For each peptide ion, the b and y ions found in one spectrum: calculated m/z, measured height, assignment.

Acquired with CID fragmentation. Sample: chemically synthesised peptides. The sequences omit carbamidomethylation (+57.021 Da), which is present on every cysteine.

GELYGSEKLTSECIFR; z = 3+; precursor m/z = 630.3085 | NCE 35
187.071 3 "b2"
218.139 1 "y3++"
298.155 3 "y4++"
300.155 15 "b3"
322.187 9 "y2"
406.192 8 "y6++"
432.709 2 "b8++"
435.271 14 "y3"
456.716 12 "y7++"
463.219 9 "b4"
489.251 16 "b9++"
513.258 3 "y8++"
520.240 8 "b5"
539.774 16 "b10++"
577.305 13 "y9++"
583.290 9 "b11++"
595.302 27 "y4"
607.272 14 "b6"
641.827 7 "y10++"
647.812 12 "b12++"
685.343 14 "y11++"
713.853 100 "y12++"
724.345 13 "y5"
727.827 11 "b13++"
736.315 7 "b7"
784.369 10 "b14++"
795.385 97 "y13++"
811.377 21 "y6"
851.927 52 "y14++"
857.903 5 "b15++"
864.410 5 "b8"
912.424 10 "y7"
916.448 5 "y15++"
977.494 7 "b9"
1025.508 1 "y8"
1078.542 5 "b10"
1294.616 1 "b12"
1454.647 1 "b13"

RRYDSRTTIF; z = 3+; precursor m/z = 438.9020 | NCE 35
157.108 3 "b2++"
166.086 20 "y1"
238.640 2 "b3++"
279.170 5 "y2"
296.154 100 "b4++"
313.210 4 "b2"
380.218 1 "y3"
417.720 3 "b6++"
420.217 1 "y7++"
468.244 1 "b7++"
476.273 1 "b3"
481.266 1 "y4"
501.748 24 "y8++"
518.768 6 "b8++"
575.310 20 "b9++"
579.799 1 "y9++"
591.300 2 "b4"
637.367 1 "y5"
678.332 1 "b5"
724.399 31 "y6"
839.426 1 "y7"
935.481 1 "b7"
1002.489 1 "y8"
1036.528 1 "b8"

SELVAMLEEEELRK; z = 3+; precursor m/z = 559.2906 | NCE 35
208.653 1 "y3++"
217.082 10 "b2"
273.174 1 "y4++"
303.214 1 "y2"
330.166 5 "b3"
402.217 1 "y6++"
416.298 1 "y3"
429.234 3 "b4"
466.738 1 "y7++"
500.271 1 "b5"
523.280 2 "y8++"
545.341 1 "y4"
588.800 4 "y9++"
624.319 15 "y10++"
631.312 1 "b6"
673.853 21 "y11++"
674.383 15 "y5"
730.395 100 "y12++"
744.396 1 "b7"
765.379 1 "b13++"
794.916 2 "y13++"
803.426 1 "y6"
873.439 1 "b8"
932.468 1 "y7"
1002.481 1 "b9"
1045.552 1 "y8"
1131.524 1 "b10"
1176.593 1 "y9"
1260.566 1 "b11"
1373.651 1 "b12"

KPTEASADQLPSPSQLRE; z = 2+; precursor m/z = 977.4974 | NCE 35
304.162 1 "y2"
327.203 1 "b3"
417.246 1 "y3"
456.245 2 "b4"
521.264 1 "b10++"
527.282 4 "b5"
545.304 2 "y4"
577.812 1 "y10++"
613.307 1 "b12++"
614.314 2 "b6"
632.336 1 "y5"
635.325 1 "y11++"
661.833 1 "b13++"
670.844 1 "y12++"
685.352 5 "b7"
705.349 1 "b14++"
714.360 1 "y13++"
729.389 16 "y6"
769.378 1 "b15++"
800.378 29 "b8"
814.400 1 "y15++"
816.421 6 "y7"
864.924 1 "y16++"
903.971 16 "b17++"
913.450 100 "y17++"
913.474 100 "y8"
928.437 8 "b9"
1026.558 16 "y9"
1041.521 34 "b10"
1138.574 6 "b11"
1154.616 39 "y10"
1225.606 7 "b12"
1269.643 12 "y11"
1322.659 1 "b13"
1340.680 8 "y12"
1409.691 2 "b14"
1427.713 12 "y13"
1498.750 9 "y14"
1537.749 1 "b15"
1627.792 7 "y15"
1650.833 1 "b16"
1728.840 7 "y16"
1825.893 2 "y17"

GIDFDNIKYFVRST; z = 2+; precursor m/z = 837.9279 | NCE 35
286.140 3 "b3"
363.199 13 "y3"
433.208 1 "b4"
450.751 1 "y7++"
452.232 1 "b8++"
462.267 16 "y4"
507.293 1 "y8++"
548.235 6 "b5"
564.314 12 "y9++"
607.298 1 "b10++"
609.336 59 "y5"
621.828 7 "y10++"
662.278 6 "b6"
695.362 95 "y11++"
734.883 28 "b12++"
752.875 44 "y12++"
772.399 100 "y6"
775.362 18 "b7"
778.399 13 "b13++"
809.417 3 "y13++"
900.494 83 "y7"
903.457 3 "b8"
1013.578 17 "y8"
1066.520 24 "b9"
1127.621 26 "y9"
1213.589 8 "b10"
1242.648 15 "y10"
1312.657 11 "b11"
1389.716 3 "y11"
1468.758 1 "b12"
1504.743 4 "y12"

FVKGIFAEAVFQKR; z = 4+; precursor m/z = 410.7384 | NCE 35
144.429 1 "y3+++"
152.111 1 "y2++"
175.119 1 "y1"
188.123 1 "b3++"
193.452 1 "y4+++"
216.140 1 "y3++"
216.634 1 "b4++"
226.475 1 "y5+++"
247.144 3 "b2"
250.154 1 "y6+++"
273.176 1 "b5++"
289.674 4 "y4++"
293.168 1 "y7+++"
303.214 1 "y2"
316.847 14 "y8+++"
339.208 5 "y5++"
346.710 10 "b6++"
365.870 44 "y9+++"
374.727 18 "y6++"
375.239 8 "b3"
382.229 7 "b7++"
422.572 1 "y11+++"
431.272 2 "y3"
432.261 2 "b4"
439.248 33 "y7++"
446.750 3 "b8++"
465.270 25 "y12+++"
474.767 100 "y8++"
482.269 3 "b9++"
489.278 1 "b13+++"
498.293 13 "y13+++"
531.803 1 "b10++"
545.345 18 "b5"
548.301 24 "y9++"
578.341 3 "y4"
604.843 1 "y10++"
605.337 1 "b11++"
633.354 2 "y11++"
669.366 1 "b12++"
677.409 1 "y5"
692.413 6 "b6"
697.401 1 "y12++"
748.446 1 "y6"
763.450 1 "b7"
877.489 1 "y7"
892.493 1 "b8"
963.530 1 "b9"
1062.598 1 "b10"

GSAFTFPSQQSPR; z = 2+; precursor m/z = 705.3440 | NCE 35
216.098 1 "b3"
272.172 3 "y2"
359.204 5 "y3"
363.166 3 "b4"
400.206 2 "y7++"
464.214 8 "b5"
473.741 3 "y8++"
487.262 7 "y4"
524.265 3 "y9++"
597.799 10 "y10++"
611.282 26 "b6"
615.321 3 "y5"
633.317 3 "y11++"
676.833 76 "y12++"
795.367 2 "b8"
799.406 100 "y7"
923.426 3 "b9"
946.474 25 "y8"
1047.522 15 "y9"
1051.484 6 "b10"
1138.516 6 "b11"
1194.590 1 "y10"
1235.569 3 "b12"

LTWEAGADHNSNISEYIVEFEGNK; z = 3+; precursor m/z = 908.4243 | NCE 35
261.156 1 "y2"
318.177 10 "y3"
362.169 1 "y6++"
401.218 1 "b3"
411.703 2 "y7++"
447.220 10 "y4"
468.245 2 "y8++"
491.225 1 "b9++"
530.261 3 "b4"
549.777 4 "y9++"
591.762 1 "b11++"
594.288 43 "y5"
601.298 2 "b5"
614.298 1 "y10++"
648.784 17 "b12++"
658.320 3 "b6"
705.326 55 "b13++"
714.356 4 "y12++"
723.331 70 "y6"
729.357 4 "b7"
748.842 14 "b14++"
771.378 2 "y13++"
813.363 36 "b15++"
814.894 6 "y14++"
822.399 100 "y7"
844.384 12 "b8"
871.915 10 "y15++"
894.895 53 "b16++"
935.483 47 "y8"
940.445 8 "y16++"
951.437 82 "b17++"
981.442 1 "b9"
997.958 6 "y17++"
1000.971 76 "b18++"
1033.477 2 "y18++"
1095.485 5 "b10"
1097.506 12 "y20++"
1098.547 41 "y9"
1182.517 4 "b11"
1227.589 13 "y10"
1232.059 17 "b22++"
1255.067 11 "y22++"
1296.560 12 "b12"
1305.591 4 "y23++"
1314.621 29 "y11"
1409.644 12 "b13"
1427.705 3 "y12"
1496.676 3 "b14"
1541.748 1 "y13"
1625.719 6 "b15"
1628.780 1 "y14"
1788.782 1 "b16"
1901.866 2 "b17"